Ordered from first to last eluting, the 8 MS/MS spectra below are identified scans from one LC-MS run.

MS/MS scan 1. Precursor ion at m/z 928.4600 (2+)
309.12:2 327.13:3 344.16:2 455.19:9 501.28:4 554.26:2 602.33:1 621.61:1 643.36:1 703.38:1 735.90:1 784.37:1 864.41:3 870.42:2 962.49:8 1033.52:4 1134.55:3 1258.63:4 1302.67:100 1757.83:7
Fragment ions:
mz,ion
501.28,y5
602.33,y6 +T
703.38,y7 +T
962.49,y10 +GTT
1033.52,y11 +A
1302.67,y14 +PAT
327.13,b3 +(pyro)-QSQ
455.19,b4 +Q
554.26,b5 +V
309.12,b3-H2O
344.16,internal-SQQ
Shortlist: {"(pyro)-QSQQVPATAGTTTTPATGR": "very likely"}
Molecular formula: C76H126N24O30; Calculated mass: 1854.9072 Da; Precursor neutral mass: 1854.905 Da

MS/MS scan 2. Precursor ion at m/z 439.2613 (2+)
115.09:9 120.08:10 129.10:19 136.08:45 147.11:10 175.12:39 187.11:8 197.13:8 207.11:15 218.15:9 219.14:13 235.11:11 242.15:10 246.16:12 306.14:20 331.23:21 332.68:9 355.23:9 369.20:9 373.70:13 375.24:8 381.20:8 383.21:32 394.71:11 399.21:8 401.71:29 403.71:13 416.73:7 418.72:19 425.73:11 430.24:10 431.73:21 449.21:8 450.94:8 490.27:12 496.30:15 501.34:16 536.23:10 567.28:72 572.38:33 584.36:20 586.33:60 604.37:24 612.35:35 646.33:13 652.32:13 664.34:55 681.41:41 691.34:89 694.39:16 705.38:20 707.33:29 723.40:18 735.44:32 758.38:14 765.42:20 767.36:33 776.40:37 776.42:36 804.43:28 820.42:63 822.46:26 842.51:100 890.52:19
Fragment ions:
mz,ion
147.11,y1 +K
218.15,y2 +A
331.23,y3 +L
501.34,y5 +AV
572.38,y6 +A
735.44,y7 +Y
306.14,b3 +AAY
129.10,y1-H2O
115.09,a2
136.08,imm. Y
Shortlist: {"AAYAAVLAK": "very likely"}
Molecular formula: C41H68N10O11; Calculated mass: 876.5069 Da; Precursor neutral mass: 876.508 Da

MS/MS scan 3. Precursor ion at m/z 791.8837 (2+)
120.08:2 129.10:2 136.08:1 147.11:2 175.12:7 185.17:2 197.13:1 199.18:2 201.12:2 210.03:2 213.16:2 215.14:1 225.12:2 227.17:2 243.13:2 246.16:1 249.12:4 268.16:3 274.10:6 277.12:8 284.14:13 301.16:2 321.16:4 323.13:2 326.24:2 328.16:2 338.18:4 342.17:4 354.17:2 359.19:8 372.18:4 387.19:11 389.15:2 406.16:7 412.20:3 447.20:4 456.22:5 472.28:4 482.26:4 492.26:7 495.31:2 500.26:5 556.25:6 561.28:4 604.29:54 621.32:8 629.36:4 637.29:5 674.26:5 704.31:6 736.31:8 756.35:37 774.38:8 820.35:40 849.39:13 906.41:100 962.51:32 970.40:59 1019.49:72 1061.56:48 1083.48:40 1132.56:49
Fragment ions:
mz,ion
175.12,y1 +R
246.16,y2 +A
556.25,y4 +YM(ox)
970.40,y9
1083.48,y10 +L
274.10,b3 +GTD
387.19,b4 +I
500.26,b5 +L
906.41,y9-CH4SO
1019.49,y10-CH4SO
1132.56,y11-CH4SO
482.26,b5-H2O
359.19,a4
472.28,a5
136.08,imm. Y
Shortlist: {"GTDILLGGNADYM(ox)AR": "near certain"}
Molecular formula: C66H107N19O24S; Calculated mass: 1581.7457 Da; Precursor neutral mass: 1581.753 Da

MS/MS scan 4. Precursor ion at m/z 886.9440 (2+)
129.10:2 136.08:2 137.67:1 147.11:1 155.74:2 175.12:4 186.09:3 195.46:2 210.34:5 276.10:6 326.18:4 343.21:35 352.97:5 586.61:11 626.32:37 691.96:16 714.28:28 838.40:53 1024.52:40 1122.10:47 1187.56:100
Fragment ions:
mz,ion
175.12,y1 +R
343.21,y3 +PA
626.32,y6 +APD
838.40,y8 +PD
1024.52,y10 +SV
1187.56,y11 +Y
186.09,b2 +GQ
326.18,y3-NH3
136.08,imm. Y
Shortlist: {"GQTSVLYSVPDAPDPAR": "very likely"}
Molecular formula: C77H121N21O27; Calculated mass: 1771.8741 Da; Precursor neutral mass: 1771.873 Da

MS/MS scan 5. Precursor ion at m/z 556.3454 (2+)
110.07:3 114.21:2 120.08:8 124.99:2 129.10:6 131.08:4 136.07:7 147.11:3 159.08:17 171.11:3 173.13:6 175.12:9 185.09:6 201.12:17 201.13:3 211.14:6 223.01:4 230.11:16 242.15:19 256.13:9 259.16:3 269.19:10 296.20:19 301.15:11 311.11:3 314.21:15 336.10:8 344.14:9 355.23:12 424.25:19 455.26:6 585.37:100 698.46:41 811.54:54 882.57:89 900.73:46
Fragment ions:
mz,ion
175.12,y1 +R
585.37,y5
698.46,y6 +L
811.54,y7 +L
882.57,y8 +A
230.11,b3 +SAA
301.15,b4 +A
131.08,a2
173.13,internal-SL-CO
185.09,internal-PS
201.12,internal-SL
211.14,internal-LP
296.20,internal-SLL-H2O
314.21,internal-SLL
Shortlist: {"SAAALLPSLLR": "near certain"}
Molecular formula: C50H90N14O14; Calculated mass: 1110.6761 Da; Precursor neutral mass: 1110.676 Da

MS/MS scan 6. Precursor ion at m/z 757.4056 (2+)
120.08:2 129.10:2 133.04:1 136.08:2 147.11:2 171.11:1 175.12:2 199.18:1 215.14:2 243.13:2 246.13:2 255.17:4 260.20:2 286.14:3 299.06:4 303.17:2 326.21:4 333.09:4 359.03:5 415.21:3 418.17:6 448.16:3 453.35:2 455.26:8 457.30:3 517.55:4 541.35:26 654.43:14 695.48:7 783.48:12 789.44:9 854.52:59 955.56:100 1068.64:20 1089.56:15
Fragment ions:
mz,ion
175.12,y1 +R
541.35,y5
654.43,y6 +L
783.48,y7 +E
854.52,y8 +A
955.56,y9 +T
1068.64,y10 +L
171.11,b2 +LG
286.14,b3 +D
215.14,internal-LT
243.13,internal-EL
333.09,internal-GDC(cam)
133.04,imm. C(cam)
Shortlist: {"LGDC(cam)LTAELPGVLR": "near certain"}
Molecular formula: C65H112N18O21S; Calculated mass: 1512.7970 Da; Precursor neutral mass: 1512.797 Da

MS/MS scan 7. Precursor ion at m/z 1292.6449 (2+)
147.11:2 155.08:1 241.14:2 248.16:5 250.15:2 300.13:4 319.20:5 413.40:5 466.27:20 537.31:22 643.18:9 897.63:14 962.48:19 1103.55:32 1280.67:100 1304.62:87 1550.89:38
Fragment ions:
mz,ion
147.11,y1 +K
248.16,y2 +T
319.20,y3 +A
466.27,y4 +F
537.31,y5 +A
1280.67,y12
155.08,b2 +GP
1103.55,b10
1304.62,b12 +SN
250.15,b3-H2O
300.13,internal-NNA
Shortlist: {"GPIQNLDDHLSNPTVNNAFAFATK": "very likely"}
Molecular formula: C114H174N32O37; Calculated mass: 2583.2718 Da; Precursor neutral mass: 2583.275 Da

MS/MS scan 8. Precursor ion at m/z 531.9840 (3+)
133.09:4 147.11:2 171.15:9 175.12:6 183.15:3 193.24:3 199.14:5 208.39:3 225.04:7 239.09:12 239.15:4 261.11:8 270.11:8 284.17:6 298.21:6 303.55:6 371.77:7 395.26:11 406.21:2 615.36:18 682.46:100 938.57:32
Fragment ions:
mz,ion
147.11,y1 +K
284.17,y2 +H
615.36,y5 +ALF
938.57,y8 +PLL
199.14,b2 +VV
298.21,b3 +V
171.15,a2
395.26,internal-PLLA
Shortlist: {"VVVTQEPLLALFHK": "very likely"}
Molecular formula: C76H124N18O19; Calculated mass: 1592.9290 Da; Precursor neutral mass: 1592.930 Da

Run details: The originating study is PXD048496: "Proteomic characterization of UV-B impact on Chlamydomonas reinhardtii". The sample material stems from Chlamydomonas reinhardtii. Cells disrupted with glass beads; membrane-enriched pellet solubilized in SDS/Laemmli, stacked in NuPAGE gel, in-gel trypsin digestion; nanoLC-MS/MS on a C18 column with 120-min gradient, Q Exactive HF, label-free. Digestion enzyme: trypsin. These spectra were measured on Q Exactive HF.